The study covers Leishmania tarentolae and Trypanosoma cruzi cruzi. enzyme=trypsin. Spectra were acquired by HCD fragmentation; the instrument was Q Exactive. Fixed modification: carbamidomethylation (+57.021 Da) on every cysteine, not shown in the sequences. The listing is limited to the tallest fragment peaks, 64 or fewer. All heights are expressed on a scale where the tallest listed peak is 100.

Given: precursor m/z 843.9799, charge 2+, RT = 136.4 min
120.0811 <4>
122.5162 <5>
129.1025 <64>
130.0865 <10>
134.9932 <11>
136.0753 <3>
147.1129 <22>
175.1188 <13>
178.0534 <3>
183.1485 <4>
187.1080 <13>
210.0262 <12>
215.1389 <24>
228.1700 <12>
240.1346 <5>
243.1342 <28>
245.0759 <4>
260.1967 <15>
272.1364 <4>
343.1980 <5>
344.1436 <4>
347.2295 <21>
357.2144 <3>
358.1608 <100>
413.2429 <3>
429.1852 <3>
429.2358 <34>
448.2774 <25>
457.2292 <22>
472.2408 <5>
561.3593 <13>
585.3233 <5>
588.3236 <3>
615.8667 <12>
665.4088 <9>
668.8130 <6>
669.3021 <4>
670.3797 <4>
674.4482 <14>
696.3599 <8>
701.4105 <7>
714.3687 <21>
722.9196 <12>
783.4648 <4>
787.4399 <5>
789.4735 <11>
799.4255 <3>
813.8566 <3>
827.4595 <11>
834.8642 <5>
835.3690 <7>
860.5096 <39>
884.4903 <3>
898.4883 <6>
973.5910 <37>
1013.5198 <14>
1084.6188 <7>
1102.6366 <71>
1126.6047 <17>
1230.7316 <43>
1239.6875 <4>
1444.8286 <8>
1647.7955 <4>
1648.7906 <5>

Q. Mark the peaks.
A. 147.1129 y1, 260.1967 y2, 347.2295 y3, 448.2774 y4, 561.3593 y5, 674.4482 y6, 789.4735 y7, 860.5096 y8, 973.5910 y9, 1102.6366 y10, 1230.7316 y11, 615.8667 y11++, 665.4088 y12++, 1444.8286 y13, 722.9196 y13++, 787.4399 y14++, 243.1342 b2, 358.1608 b3, 457.2292 b4, 585.3233 b5, 714.3687 b6, 827.4595 b7, 898.4883 b8, 1013.5198 b9, 1126.6047 b10, 1239.6875 b11, 129.1025 y1-H2O, 130.0865 y1-NH3, 1084.6188 y10-H2O, 696.3599 b6-H2O, 215.1389 a2, 429.2358 a4, 228.1700 internal VK, 245.0759 internal ED, 343.1980 internal DVK, 344.1436 internal EDV, 357.2144 internal VKE, 413.2429 internal IADI, 472.2408 internal EDVK

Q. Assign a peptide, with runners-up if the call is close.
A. LEDVKEIADILTSLK (confidence 0.99)